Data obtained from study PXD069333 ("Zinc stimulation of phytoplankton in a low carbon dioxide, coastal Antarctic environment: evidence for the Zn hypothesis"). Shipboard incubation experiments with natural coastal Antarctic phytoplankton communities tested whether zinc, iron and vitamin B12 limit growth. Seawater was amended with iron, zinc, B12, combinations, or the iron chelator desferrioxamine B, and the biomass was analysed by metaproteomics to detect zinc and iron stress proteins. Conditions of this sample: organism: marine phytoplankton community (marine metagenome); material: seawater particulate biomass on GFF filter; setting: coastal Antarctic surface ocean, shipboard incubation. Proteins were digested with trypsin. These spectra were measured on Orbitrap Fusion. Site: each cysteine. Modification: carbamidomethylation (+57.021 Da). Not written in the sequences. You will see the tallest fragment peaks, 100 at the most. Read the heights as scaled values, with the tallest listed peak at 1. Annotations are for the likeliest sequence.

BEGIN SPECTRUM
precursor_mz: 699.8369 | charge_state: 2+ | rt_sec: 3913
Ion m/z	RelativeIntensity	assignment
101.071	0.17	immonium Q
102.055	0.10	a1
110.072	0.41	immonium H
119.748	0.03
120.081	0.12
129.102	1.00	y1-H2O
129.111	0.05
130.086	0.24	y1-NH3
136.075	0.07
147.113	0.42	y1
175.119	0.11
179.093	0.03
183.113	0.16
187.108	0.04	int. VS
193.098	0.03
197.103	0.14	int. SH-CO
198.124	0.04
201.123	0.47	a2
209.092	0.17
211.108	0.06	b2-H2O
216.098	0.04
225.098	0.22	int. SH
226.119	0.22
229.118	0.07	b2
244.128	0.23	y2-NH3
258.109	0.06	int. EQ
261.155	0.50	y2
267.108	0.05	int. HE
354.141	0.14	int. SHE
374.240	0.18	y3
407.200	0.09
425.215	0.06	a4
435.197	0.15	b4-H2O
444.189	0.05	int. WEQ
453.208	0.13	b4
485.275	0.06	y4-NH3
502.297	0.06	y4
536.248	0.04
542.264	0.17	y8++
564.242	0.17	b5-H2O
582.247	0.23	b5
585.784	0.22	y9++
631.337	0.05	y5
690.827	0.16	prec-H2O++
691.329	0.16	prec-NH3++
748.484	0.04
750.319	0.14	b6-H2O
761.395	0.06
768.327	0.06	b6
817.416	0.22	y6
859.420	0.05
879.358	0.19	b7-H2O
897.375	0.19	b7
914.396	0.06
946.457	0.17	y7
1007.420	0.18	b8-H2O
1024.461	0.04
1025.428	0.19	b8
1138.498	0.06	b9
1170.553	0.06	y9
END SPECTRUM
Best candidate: EVSHEWEQLNK (prob. 99%)
Mods: none
Mass error: +1.2 ppm
Intensity explained: 84%
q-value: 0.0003